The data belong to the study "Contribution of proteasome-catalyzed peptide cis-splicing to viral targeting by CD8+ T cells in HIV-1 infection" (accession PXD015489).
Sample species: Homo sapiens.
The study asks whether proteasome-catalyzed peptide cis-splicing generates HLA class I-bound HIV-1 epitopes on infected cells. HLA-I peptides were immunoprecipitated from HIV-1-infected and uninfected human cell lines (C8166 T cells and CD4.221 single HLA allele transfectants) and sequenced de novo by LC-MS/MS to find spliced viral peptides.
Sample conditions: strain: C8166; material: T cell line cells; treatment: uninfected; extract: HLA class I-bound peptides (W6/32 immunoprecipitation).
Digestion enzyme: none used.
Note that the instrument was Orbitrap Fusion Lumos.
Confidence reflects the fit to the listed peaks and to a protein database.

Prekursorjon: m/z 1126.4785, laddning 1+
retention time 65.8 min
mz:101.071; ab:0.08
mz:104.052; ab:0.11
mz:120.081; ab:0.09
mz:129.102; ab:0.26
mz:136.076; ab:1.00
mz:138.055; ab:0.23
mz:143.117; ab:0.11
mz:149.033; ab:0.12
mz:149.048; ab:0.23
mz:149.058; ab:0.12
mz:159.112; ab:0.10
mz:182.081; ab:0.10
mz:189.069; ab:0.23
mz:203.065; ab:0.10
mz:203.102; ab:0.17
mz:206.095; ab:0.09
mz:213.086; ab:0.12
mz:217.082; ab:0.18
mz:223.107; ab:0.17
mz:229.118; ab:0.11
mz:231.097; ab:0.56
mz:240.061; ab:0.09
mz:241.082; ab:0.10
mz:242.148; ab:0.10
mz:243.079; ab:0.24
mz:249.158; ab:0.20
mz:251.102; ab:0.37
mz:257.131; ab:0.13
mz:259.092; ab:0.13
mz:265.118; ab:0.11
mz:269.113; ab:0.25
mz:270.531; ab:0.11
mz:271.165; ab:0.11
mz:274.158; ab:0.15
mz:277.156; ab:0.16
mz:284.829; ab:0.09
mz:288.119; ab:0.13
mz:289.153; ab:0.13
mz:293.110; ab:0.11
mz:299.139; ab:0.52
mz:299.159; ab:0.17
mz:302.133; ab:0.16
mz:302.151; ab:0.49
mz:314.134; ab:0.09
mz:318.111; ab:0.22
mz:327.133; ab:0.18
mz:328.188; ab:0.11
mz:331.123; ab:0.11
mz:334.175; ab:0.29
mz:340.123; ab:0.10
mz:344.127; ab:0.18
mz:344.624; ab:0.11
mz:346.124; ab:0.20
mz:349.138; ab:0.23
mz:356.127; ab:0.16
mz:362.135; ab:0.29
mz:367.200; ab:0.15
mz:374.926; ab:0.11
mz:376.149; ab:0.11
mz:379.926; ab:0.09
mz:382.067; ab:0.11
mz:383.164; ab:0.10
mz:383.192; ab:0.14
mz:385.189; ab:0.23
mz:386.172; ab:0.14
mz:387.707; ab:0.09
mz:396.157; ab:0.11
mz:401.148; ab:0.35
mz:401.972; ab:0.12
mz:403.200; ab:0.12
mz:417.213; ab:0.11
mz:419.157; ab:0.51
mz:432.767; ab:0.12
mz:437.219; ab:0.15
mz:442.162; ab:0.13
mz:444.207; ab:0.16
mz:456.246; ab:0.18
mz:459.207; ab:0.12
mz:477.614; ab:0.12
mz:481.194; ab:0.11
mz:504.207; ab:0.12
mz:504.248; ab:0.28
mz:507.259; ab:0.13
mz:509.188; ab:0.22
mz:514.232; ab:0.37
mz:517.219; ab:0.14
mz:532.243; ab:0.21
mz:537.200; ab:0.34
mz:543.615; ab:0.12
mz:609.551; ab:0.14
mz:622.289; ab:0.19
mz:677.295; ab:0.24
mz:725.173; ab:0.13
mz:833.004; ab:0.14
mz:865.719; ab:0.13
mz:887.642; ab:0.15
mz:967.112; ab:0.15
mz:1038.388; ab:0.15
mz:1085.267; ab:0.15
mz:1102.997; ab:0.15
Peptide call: TEMGLYYSY (confidence 99%)
Calculated monoisotopic mass: 1125.4689 Da | Mass error: +2.1 ppm | Bond coverage: 6 of 8 | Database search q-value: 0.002 | Measured neutral mass: 1125.471 Da | Order taken from the database: T1-E2
Fragment ions: imm(M) (104.052), imm(Y) (136.076), y1 (182.081), a2 (203.102), b2 (231.097), y2-H2O (251.102), y2 (269.113), MGL internal (302.151), EMG internal (318.111), GLY internal (334.175), b3 (362.135), b4-H2O (401.148), b4 (419.157), a5 (504.248), b5-H2O (514.232), b5 (532.243), b6-H2O (677.295)